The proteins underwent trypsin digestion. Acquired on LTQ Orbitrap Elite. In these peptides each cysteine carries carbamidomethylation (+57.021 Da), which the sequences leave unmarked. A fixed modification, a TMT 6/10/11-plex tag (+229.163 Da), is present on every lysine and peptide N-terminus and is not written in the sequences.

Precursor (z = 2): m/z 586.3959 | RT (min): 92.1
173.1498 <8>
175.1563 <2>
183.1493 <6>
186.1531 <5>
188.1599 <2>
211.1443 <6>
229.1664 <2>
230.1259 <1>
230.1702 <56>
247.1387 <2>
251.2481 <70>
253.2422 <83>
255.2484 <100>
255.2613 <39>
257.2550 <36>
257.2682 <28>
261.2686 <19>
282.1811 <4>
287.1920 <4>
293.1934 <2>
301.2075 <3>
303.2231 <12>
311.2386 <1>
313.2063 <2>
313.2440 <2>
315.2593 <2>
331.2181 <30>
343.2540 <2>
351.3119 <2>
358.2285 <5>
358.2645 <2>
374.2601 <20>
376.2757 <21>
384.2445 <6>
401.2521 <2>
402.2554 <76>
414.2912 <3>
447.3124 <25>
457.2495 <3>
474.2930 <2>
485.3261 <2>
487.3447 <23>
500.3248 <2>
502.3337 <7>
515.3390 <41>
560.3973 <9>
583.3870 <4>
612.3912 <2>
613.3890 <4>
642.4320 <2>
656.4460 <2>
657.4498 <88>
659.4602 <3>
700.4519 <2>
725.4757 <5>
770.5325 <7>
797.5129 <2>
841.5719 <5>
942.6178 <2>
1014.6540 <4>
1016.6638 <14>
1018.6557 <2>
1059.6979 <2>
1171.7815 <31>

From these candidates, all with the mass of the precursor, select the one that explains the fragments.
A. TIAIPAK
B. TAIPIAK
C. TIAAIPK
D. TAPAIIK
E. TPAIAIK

B: TAIPIAK.

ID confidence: confident
What each peak is: 230.1702 (whole tag); 282.1811 (internal AIP); 303.2231 (a1); 331.2181 (b1); 358.2645 (y1-H2O); 374.2601 (a2); 376.2757 (y1); 384.2445 (b2-H2O); 402.2554 (b2); 447.3124 (y2); 487.3447 (a3); 515.3390 (b3); 560.3973 (y3); 612.3912 (b4); 657.4498 (y4); 725.4757 (b5); 770.5325 (y5); 841.5719 (y6); 1171.7815 (precursor)